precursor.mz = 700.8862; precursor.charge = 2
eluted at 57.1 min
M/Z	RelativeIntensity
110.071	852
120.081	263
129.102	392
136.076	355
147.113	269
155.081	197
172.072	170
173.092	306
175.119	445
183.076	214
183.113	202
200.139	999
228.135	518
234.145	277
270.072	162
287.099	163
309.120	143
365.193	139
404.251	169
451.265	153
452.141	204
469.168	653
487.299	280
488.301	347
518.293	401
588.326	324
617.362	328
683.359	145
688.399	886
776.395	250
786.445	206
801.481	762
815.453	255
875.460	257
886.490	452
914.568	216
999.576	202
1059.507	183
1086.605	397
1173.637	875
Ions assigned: 175.12: y1 +R, 451.27: y3 +YI, 588.33: y4 +H, 815.45: y6 +NI, 886.49: y7 +A, 999.58: y8 +L, 1086.61: y9 +S, 1173.64: y10 +S, 228.14: b2 +NL, 200.14: a2, 365.19: int. NIH, 110.07: Imm-H, 136.08: Imm-Y
Possible sequences:
1. NLSSLANIHYIR [secure]
Elemental formula: C62H101N19O18; Monoisotopic mass: 1399.7572 Da; Explained intensity: 43%; Taxon: Dehalobacter restrictus; Precursor neutral mass: 1399.758 Da

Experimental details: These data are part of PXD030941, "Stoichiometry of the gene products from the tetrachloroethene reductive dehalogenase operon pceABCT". The sample was taken from Dehalobacter restrictus. Protein digestion was performed with trypsin. Run on Orbitrap Exploris 480, fragmented with HCD.